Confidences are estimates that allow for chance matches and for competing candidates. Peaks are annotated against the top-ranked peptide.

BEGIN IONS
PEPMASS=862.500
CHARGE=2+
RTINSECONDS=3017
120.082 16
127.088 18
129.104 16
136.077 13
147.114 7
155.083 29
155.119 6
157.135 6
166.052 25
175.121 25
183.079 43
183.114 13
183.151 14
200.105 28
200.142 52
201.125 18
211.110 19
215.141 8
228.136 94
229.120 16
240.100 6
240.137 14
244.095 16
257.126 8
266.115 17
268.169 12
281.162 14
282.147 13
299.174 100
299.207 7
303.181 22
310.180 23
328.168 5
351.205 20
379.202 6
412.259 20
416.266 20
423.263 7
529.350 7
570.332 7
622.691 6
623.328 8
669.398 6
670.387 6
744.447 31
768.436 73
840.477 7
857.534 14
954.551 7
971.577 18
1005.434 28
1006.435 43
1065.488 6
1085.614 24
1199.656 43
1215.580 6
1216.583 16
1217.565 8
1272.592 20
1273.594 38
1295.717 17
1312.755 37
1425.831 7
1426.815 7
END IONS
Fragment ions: 175.121: y1, 303.181: y2, 416.266: y3, 529.350: y4, 744.447: y6, 857.534: y7, 971.577: y8, 1085.614: y9, 1199.656: y10, 1312.755: y11, 1425.831: y12, 228.136: b2, 299.174: b3, 412.259: b4, 954.551: y8-NH3, 1295.717: y11-NH3, 211.110: b2-NH3, 281.162: b3-H2O, 282.147: b3-NH3, 200.142: a2, 215.141: int. TL
Best match: NIAILNNNLNTLIQR (confidence 99%)
Bond coverage: 12 of 14
Protein match: HLA class II histocompatibility antigen, DP alpha 1 chain (HLA-DPA1, P20036)

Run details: Sample source (organism): Homo sapiens. Fragmentation | HCD.